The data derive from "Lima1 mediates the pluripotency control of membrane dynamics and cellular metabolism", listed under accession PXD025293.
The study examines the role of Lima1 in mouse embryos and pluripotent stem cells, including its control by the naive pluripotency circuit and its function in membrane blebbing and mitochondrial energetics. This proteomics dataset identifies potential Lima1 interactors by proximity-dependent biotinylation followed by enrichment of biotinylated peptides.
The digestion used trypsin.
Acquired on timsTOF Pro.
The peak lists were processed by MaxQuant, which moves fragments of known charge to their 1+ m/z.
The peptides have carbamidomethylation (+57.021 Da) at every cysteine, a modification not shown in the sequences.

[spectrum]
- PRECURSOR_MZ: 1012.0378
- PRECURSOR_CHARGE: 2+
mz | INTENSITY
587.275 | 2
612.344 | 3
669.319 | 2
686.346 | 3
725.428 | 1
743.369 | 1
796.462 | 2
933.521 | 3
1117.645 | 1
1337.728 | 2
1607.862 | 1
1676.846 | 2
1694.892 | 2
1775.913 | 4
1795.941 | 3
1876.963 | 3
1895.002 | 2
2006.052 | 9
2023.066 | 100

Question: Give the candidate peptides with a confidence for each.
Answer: AGVTSGNVGYLAHAIHQVTK (prob. 99%)

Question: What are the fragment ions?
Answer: b7 = 587.275, y5 = 612.344, b8-NH3 = 669.319, b8 = 686.346, y6 = 725.428, b9 = 743.369, y7 = 796.462, y8 = 933.521, y10 = 1117.645, y12 = 1337.728, y15 = 1607.862, b17 = 1676.846, y16 = 1694.892, b18 = 1775.913, y17 = 1795.941, b19 = 1876.963, y18 = 1895.002, prec = 2023.066